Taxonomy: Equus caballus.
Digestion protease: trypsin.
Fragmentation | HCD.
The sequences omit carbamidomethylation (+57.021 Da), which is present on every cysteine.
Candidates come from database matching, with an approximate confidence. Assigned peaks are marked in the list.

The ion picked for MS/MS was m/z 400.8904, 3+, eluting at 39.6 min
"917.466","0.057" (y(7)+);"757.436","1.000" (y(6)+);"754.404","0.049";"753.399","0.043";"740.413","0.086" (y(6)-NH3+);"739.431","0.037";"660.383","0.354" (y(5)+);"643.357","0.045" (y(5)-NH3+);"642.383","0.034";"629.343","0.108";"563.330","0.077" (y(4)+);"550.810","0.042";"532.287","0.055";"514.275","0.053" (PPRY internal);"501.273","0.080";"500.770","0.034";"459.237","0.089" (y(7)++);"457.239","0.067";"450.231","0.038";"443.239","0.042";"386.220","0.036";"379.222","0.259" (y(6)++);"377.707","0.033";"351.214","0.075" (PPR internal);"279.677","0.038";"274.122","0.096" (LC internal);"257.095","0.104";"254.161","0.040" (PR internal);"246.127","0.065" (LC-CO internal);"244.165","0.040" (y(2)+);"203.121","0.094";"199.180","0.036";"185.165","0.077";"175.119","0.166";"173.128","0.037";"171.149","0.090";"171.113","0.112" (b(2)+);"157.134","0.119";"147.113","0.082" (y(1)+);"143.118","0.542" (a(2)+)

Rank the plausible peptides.
AVLCPPRYPK
Confidence: 99%

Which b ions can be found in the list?
b2.

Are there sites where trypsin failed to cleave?
The peptide has 1, after R7.

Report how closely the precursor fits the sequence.
The m/z calculates to 400.8901, so the error is +0.7 ppm.